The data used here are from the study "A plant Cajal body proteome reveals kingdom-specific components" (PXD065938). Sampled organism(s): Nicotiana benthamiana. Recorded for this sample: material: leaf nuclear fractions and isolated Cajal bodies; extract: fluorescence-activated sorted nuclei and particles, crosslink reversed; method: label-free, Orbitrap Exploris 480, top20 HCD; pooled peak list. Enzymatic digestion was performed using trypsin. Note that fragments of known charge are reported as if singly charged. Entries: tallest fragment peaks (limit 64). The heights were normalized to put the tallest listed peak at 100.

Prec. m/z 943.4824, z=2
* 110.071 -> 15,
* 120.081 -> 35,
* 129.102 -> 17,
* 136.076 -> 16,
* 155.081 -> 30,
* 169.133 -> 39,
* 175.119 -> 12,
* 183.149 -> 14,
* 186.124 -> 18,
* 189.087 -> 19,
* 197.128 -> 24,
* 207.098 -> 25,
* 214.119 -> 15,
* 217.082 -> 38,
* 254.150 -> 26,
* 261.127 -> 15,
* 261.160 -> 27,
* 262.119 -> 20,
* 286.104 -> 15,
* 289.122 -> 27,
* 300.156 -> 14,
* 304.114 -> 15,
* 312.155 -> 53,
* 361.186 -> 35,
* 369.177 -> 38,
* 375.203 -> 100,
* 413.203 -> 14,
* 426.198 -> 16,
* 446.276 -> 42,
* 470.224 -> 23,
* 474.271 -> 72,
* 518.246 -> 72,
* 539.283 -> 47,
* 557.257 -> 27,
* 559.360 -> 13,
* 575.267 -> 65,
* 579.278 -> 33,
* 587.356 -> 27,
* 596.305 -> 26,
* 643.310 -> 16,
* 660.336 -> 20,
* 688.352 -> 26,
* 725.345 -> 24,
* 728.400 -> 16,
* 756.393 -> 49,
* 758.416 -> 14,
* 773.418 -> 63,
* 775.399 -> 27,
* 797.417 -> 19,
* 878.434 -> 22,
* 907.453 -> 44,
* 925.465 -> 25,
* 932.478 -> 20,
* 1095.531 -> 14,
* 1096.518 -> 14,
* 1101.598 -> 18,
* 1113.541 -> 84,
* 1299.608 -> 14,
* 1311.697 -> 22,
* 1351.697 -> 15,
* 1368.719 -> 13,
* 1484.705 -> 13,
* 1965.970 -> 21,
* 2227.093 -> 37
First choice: IFNVLGEPVDNLGPVDTS - 99%
Calculated mass: 1884.9469 Da; Precursor mass error: +1.8 ppm; Share of listed intensity explained: 71%; Observed mass: 1884.950 Da; Peptide ends: one end was not made by the enzyme; Residues whose order the peaks leave open: I1-F2, G6-E7, P8-N11, P14-D16, T17-S18
Ion assignments:
207.098 y(2)
518.246 y(5)
575.267 y(6)
688.352 y(7)
1113.541 y(11)
1299.608 y(13)
261.160 b(2)
375.203 b(3)
474.271 b(4)
587.356 b(5)
773.418 b(7)
1311.697 b(12)
1368.719 b(13)
189.087 y(2)-H2O
304.114 y(3)-H2O
557.257 y(6)-H2O
1095.531 y(11)-H2O
1096.518 y(11)-NH3
756.393 b(7)-NH3
1351.697 b(13)-NH3
446.276 a(4)
559.360 a(5)
155.081 internal GP
169.133 internal PV-CO
186.124 internal NV-CO
197.128 internal PV
214.119 internal NV
217.082 internal DT
254.150 internal GPV
262.119 internal FN
300.156 internal LGE
312.155 internal PVD
361.186 internal FNV
369.177 internal GPVD
413.203 internal PVDT
426.198 internal PVDN
539.283 internal PVDNL
596.305 internal PVDNLG
120.081 imm. F